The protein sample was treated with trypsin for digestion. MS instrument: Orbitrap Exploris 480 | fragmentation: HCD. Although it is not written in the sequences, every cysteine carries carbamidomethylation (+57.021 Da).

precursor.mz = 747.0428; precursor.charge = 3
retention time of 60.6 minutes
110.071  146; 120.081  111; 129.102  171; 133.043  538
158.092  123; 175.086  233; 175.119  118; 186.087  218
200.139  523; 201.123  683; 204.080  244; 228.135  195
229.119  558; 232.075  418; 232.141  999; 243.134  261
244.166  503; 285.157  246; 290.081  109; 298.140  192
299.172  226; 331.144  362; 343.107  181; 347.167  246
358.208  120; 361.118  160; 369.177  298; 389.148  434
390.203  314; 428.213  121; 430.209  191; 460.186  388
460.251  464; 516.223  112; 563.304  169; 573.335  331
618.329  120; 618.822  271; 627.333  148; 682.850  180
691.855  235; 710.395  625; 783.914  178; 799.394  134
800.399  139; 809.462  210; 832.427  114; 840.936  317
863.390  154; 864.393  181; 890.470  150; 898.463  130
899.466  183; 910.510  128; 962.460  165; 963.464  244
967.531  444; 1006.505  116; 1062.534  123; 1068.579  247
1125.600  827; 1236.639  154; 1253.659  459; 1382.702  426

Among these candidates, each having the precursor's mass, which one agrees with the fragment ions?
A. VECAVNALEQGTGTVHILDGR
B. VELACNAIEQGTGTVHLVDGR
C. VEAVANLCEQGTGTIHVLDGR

Option: A; peptide: VECAVNALEQGTGTVHILDGR. Series b and y, matched ions: 22 for A, 4 for B and 15 for C.

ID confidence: confident
Assigned peaks:
* 232.141 = y2
* 1125.600 = y11
* 201.123 = a2
* 710.395 = y6
* 229.119 = b2
* 133.043 = C(cam) immonium
* 460.251 = y4
* 1253.659 = y12
* 967.531 = y9
* 389.148 = b3
* 1382.702 = y13
* 232.075 = int. CA
* 460.186 = b4
* 331.144 = int. CAV
* 573.335 = y5
* 840.936 = y16 2+
* 618.822 = y12-NH3 2+
* 243.134 = int. LE
* 1068.579 = y10
* 285.157 = int. AVN
* 347.167 = y3
* 204.080 = int. CA-CO
* 691.855 = y13 2+
* 299.172 = int. NAL
* 186.087 = int. NA
* 809.462 = y7
* 343.107 = int. ECA-H2O
* 682.850 = y13-H2O 2+
* 783.914 = y15 2+
* 563.304 = y11 2+
* 361.118 = int. ECA
* 1236.639 = y12-NH3
* 890.470 = y17 2+
* 627.333 = y12 2+
* 110.071 = H immonium
* 910.510 = y8
* 158.092 = y1-NH3
* 428.213 = int. NALE
* 618.329 = y12-H2O 2+
* 175.119 = y1
* 832.427 = y16-NH3 2+
* 290.081 = int. EC